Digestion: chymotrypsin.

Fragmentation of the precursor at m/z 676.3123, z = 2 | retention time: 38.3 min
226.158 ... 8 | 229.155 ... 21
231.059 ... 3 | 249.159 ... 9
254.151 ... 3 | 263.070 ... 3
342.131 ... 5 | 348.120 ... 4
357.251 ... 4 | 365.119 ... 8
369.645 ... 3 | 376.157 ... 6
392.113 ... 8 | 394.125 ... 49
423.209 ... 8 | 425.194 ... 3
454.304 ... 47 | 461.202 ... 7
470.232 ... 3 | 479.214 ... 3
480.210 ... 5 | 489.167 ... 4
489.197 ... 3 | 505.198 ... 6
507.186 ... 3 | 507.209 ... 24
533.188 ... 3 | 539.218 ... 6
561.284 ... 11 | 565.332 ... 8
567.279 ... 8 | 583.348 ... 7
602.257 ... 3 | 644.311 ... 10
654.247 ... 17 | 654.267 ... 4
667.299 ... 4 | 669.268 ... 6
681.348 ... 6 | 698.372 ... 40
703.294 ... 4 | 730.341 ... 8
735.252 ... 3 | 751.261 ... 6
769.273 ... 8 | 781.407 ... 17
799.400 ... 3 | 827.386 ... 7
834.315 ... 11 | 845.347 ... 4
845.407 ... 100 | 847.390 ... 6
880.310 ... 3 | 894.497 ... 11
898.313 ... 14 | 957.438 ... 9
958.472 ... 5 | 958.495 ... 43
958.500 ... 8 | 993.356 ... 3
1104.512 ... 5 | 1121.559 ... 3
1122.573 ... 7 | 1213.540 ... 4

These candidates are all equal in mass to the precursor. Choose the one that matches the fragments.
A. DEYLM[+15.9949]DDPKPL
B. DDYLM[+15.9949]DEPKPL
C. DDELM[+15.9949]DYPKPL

Choose B, DDYLM[+15.9949]DEPKPL.

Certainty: confident, 99%
Fragment assignments:
mz,ion
226.158,internal PK
229.155,y2
231.059,b2
263.070,internal M[+15.9949]D
342.131,internal DEP
357.251,y3
376.157,internal LM[+15.9949]D
392.113,internal M[+15.9949]DE
394.125,b3
423.209,y7 2+
454.304,y4
479.214,a4
489.167,internal M[+15.9949]DEP
489.197,b4-H2O
505.198,internal LM[+15.9949]DE
507.209,b4
539.218,internal DYLM[+15.9949]
561.284,y9 2+
565.332,y5-H2O
583.348,y5
602.257,b10-NH3 2+
644.311,prec-CH4SO 2+
654.247,b5
667.299,prec-H2O 2+
681.348,y6-NH3
698.372,y6
751.261,b6-H2O
769.273,b6
781.407,y7-CH4SO
834.315,b7-CH4SO
845.407,y7
880.310,b7-H2O
894.497,y8-CH4SO
898.313,b7
958.495,y8
1121.559,y9